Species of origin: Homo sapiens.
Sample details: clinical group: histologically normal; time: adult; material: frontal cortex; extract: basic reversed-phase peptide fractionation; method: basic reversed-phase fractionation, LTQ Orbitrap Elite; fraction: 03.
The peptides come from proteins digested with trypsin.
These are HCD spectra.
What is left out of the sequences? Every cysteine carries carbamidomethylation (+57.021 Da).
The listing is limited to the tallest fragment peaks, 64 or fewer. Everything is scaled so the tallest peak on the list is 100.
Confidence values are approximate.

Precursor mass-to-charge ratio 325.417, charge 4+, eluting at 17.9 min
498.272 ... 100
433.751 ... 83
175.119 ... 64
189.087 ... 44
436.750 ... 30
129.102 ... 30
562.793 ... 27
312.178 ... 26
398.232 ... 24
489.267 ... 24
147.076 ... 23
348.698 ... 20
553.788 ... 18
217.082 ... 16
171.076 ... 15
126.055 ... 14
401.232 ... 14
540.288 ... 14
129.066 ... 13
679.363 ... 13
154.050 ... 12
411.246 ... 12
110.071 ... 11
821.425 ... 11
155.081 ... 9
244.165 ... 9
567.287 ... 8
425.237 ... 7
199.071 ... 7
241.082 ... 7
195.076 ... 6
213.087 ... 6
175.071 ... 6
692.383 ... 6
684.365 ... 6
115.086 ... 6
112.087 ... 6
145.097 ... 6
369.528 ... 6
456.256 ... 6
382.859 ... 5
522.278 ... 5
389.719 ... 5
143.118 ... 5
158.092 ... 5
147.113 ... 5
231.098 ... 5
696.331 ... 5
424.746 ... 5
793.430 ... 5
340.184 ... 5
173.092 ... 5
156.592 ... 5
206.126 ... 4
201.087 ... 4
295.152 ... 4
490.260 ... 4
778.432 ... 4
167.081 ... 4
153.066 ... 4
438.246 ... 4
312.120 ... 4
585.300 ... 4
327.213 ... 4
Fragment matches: imm(H) = 110.071; imm(R-NH3) = 112.087; a_2+ = 147.076; y_2++ = 156.592; y_1-NH3+ = 158.092; internal-EA-CO = 173.092; b_2+ = 175.071; y_1+ = 175.119; internal-SE-CO = 189.087; internal-SE-H2O = 199.071; internal-EA = 201.087; y_3++ = 206.126; internal-SE = 217.082; y_2-NH3+ = 295.152; y_2+ = 312.178; internal-AVR = 327.213; y_5-NH3++ = 340.184; y_5++ = 348.698; y_6-NH3++ = 389.719; y_6++ = 398.232; y_3+ = 411.246; y_7-H2O++ = 424.746; y_7-NH3++ = 425.237; y_7++ = 433.751; internal-EAVR = 456.256; y_8-H2O++ = 489.267; y_8++ = 498.272; y_4-H2O+ = 522.278; y_4+ = 540.288; y_9-H2O++ = 553.788; y_9++ = 562.793; y_5-NH3+ = 679.363; y_6-NH3+ = 778.432
Ranked matches:
1. SSEEAVREVHR	99%
PTMs: none
Chemical formula: C52H87N19O20
Calculated monoisotopic mass: 1297.6375 Da
Matched intensity: 69%
Bond coverage: 9 of 10
Species: Homo sapiens
Precursor neutral mass: 1297.639 Da
Stretches of unproven order: none